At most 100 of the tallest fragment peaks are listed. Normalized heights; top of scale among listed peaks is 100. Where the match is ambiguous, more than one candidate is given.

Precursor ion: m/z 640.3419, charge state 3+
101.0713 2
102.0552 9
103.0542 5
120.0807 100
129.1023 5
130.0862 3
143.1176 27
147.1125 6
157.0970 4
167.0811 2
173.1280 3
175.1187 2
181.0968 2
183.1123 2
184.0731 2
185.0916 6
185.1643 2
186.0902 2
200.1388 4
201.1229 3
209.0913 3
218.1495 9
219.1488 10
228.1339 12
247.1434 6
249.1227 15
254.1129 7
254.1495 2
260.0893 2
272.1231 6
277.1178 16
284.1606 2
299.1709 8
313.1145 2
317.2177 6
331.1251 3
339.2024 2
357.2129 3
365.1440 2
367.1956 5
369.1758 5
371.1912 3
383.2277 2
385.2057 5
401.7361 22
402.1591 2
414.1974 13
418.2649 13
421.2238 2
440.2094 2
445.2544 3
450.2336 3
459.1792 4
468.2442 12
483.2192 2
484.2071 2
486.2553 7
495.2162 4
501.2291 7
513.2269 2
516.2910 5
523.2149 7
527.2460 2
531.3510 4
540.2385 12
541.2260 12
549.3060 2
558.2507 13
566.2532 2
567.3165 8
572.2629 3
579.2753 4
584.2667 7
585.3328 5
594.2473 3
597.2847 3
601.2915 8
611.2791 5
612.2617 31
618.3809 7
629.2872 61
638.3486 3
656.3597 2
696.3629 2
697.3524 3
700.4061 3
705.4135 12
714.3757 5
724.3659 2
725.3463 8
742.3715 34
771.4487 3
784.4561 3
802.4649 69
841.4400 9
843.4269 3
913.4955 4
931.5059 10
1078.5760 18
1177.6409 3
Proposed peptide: [Carbamidomethyl]-LGADSGALVFEPSSLTVAK (70%)
Marked peaks: 102.06 imm E, 120.08 imm F, 129.10 y1-H2O, 130.09 y1-NH3, 143.12 a1, 147.11 y1, 157.10 int(PS-CO), 167.08 int(PS-H2O), 185.09 int(PS), 200.14 a2, 201.12 y2-NH3, 218.15 y2, 219.15 int(VF-CO), 228.13 b2, 247.14 int(VF), 249.12 int(FE-CO), 254.11 int(PSS-H2O), 260.09 int(DSG), 272.12 int(PSS), 277.12 int(FE), 299.17 b3, 317.22 y3, 331.13 int(GADS), 385.21 int(PSSL), 401.74 y8^2+, 414.20 b4, 418.26 y4, 483.22 b5-H2O, 486.26 int(PSSLT), 501.23 b5, 531.35 y5, 540.24 b6-H2O, 558.25 b6, 601.29 a7, 611.28 b7-H2O, 618.38 y6, 629.29 b7, 705.41 y7, 714.38 a8, 724.37 b8-H2O, 742.37 b8, 784.46 y8-H2O, 802.46 y8, 841.44 b9, 913.50 y9-H2O, 931.51 y9, 1078.58 y10, 1177.64 y11

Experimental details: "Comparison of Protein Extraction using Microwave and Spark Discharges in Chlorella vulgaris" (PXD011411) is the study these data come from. Source species: Chlorella vulgaris. Sample conditions: material: whole cells; treatment: spark discharge; extract: pellet; time: directly processed. Digestion of the proteins employed trypsin. Precursors were fragmented using HCD; instrument: Q Exactive.